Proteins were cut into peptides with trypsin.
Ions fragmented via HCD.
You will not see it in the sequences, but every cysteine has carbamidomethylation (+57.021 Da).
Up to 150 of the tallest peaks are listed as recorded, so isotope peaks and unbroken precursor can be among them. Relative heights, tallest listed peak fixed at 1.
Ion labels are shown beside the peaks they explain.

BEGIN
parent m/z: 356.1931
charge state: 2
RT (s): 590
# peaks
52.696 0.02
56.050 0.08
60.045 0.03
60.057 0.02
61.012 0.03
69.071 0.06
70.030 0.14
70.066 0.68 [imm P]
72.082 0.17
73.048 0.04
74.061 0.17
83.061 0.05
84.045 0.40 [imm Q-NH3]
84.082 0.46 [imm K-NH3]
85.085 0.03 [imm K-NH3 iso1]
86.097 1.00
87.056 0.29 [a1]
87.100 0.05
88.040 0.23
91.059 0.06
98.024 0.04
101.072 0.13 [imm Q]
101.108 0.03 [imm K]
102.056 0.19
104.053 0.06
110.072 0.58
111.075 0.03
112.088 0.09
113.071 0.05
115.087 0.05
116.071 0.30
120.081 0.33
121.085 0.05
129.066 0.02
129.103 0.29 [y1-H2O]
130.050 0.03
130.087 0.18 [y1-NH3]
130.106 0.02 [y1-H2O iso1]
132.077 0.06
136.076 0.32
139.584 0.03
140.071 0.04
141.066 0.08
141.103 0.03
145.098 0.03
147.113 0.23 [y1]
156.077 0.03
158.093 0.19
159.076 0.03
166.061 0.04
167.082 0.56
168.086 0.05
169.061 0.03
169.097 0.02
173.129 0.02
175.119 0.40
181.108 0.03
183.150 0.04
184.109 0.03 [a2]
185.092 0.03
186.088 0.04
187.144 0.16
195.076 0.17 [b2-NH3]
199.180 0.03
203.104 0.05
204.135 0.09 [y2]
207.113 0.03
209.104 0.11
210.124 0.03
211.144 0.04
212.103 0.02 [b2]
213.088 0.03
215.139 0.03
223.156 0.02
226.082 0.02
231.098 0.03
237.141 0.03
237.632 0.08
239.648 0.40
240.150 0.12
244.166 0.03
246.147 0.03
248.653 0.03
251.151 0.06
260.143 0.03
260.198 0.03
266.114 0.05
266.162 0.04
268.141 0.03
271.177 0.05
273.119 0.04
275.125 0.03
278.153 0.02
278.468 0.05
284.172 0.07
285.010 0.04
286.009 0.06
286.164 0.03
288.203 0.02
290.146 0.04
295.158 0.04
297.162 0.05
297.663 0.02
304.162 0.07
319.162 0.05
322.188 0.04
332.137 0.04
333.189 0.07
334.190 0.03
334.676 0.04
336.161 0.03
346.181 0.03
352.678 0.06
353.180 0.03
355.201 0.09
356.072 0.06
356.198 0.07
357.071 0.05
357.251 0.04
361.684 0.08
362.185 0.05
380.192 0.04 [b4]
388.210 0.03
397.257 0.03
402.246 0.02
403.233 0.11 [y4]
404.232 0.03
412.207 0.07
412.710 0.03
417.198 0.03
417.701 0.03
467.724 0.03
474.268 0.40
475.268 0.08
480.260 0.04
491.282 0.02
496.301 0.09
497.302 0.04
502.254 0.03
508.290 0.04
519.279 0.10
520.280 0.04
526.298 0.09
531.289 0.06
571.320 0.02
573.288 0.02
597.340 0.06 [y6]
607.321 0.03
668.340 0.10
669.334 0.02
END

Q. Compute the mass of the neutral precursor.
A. A neutral mass of 710.372 Da follows from (m/z − 1.00728) × 2.

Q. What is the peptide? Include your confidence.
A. NPPAQGK
How sure: 98%
Other possibilities: -

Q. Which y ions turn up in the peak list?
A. y1, y2, y4 and y6.

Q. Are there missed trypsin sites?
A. Missed sites: 0.

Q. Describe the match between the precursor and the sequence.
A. Theoretical m/z 356.1928; mass error +0.7 ppm.